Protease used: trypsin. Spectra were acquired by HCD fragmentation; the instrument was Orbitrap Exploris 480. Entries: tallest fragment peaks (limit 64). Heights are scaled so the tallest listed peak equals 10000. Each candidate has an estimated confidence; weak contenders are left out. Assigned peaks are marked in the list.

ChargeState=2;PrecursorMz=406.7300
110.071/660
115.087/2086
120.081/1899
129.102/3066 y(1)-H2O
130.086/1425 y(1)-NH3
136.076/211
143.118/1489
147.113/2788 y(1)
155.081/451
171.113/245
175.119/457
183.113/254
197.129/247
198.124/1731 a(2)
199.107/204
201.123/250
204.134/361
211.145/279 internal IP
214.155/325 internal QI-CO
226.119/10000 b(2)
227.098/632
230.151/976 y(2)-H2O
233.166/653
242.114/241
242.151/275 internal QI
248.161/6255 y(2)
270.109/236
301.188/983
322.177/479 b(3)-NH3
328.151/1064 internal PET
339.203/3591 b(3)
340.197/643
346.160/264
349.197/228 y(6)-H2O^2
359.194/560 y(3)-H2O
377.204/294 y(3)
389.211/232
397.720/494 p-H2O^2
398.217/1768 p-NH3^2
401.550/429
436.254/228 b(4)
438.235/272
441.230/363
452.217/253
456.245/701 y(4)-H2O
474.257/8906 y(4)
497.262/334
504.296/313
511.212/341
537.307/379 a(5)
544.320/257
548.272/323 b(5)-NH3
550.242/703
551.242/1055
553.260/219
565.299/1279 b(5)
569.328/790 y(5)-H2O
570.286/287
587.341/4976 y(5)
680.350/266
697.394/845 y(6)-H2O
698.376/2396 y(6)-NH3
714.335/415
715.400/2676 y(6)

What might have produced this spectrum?
- PQIPETK: 0.99

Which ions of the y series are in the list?
y1, y2, y3, y4, y5 and y6.